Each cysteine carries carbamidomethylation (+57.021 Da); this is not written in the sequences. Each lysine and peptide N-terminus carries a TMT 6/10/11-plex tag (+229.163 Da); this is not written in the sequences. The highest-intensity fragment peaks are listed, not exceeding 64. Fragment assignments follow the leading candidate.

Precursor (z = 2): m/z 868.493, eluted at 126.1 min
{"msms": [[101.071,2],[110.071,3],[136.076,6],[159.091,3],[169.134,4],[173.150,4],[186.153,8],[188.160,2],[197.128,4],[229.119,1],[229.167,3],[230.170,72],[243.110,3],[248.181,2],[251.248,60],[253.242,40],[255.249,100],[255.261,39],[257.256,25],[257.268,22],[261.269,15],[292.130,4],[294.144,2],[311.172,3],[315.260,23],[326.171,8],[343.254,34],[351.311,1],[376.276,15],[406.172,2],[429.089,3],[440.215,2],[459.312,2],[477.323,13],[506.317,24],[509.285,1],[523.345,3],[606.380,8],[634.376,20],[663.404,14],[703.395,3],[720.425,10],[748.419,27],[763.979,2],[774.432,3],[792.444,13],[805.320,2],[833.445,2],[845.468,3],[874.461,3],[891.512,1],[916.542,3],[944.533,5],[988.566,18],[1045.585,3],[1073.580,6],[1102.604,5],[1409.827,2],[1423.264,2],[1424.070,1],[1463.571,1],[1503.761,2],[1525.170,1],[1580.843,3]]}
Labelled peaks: 101.071: imm. Q; 136.076: imm. Y; 159.091: imm. W; 230.170: cleaved tag; 311.172: int NPV; 315.260: a1; 326.171: int PVE; 343.254: b1; 376.276: y1; 406.172: int YQN; 440.215: int NPVE; 459.312: y2-H2O; 477.323: y2; 506.317: b2; 606.380: a3; 634.376: b3; 663.404: y3; 720.425: a4; 748.419: b4; 774.432: y4-H2O; 792.444: y4; 845.468: b5; 891.512: y5; 916.542: a6; 944.533: b6; 988.566: y6; 1045.585: a7; 1073.580: b7; 1102.604: y7
Rank 1: LYQNPVEWTK [firm]
Mods: only the fixed ones
Cleavages seen: 9 of 9
Protein: Alpha-1,4 glucan phosphorylase (A0A3Q2CIL7)
Protein positions: 834-843
Species: Cyprinodon variegatus
Residues the ladder does not order: none

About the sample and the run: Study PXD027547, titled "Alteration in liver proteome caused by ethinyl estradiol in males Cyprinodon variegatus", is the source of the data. The origin of the sample is Cyprinodon variegatus. The sample: run type: fraction series; material: liver; sex: male; TMT mix: 5 ethinyl estradiol 100 ng/L pools and 5 solvent control (DMSO) pools; time: 7 days exposure. Protease: trypsin. Instrument | LTQ Orbitrap Elite.